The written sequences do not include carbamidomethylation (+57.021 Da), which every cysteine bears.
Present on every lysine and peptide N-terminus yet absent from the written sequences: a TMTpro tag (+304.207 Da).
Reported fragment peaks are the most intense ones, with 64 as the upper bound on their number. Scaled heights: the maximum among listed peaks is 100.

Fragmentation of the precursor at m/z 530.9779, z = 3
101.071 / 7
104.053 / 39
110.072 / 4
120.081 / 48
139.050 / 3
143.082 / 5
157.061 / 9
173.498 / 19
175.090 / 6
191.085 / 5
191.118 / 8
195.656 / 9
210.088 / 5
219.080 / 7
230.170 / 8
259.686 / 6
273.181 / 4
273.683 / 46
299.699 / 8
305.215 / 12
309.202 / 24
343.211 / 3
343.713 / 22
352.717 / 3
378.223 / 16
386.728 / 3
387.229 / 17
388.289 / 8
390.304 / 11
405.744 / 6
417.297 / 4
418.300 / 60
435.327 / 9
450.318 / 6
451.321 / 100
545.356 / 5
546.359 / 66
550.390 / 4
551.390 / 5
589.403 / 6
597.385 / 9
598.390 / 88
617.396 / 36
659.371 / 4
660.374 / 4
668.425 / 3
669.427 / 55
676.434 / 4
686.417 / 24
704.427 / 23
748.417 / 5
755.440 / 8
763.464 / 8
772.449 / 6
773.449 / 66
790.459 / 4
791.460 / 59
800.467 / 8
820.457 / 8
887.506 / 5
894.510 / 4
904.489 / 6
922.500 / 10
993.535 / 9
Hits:
  IQASSMAFK | 99%
Calculated mass: 1589.9096 Da; Bond coverage: 8 of 8; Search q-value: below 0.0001; Species: Mus musculus
Annotated peaks: 101.071 is imm(Q) | 104.053 is imm(M) | 120.081 is imm(F) | 191.085 is int(SM-CO) | 219.080 is int(SM) | 299.699 is y(2)++ | 305.215 is intact tag | 390.304 is a(1) | 418.300 is b(1) | 451.321 is y(1) | 546.359 is b(2) | 589.403 is a(3) | 598.390 is y(2) | 617.396 is b(3) | 669.427 is y(3) | 676.434 is a(4) | 686.417 is b(4)-H2O | 704.427 is b(4) | 763.464 is a(5) | 773.449 is b(5)-H2O | 791.460 is b(5) | 800.467 is y(4) | 887.506 is y(5) | 894.510 is a(6) | 904.489 is b(6)-H2O | 922.500 is b(6) | 993.535 is b(7)

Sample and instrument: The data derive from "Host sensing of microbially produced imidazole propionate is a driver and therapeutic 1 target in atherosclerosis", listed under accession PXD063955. Species: Mus musculus. Cells lysed in 2% SDS/TCEP buffer with protease and phosphatase inhibitors, boiled, clarified; protein digested and analysed by LC-MS/MS on an Orbitrap Fusion, likely isobaric-labelled multiplexes with peptide fractions. enzyme=trypsin. Setup: Orbitrap Fusion, HCD.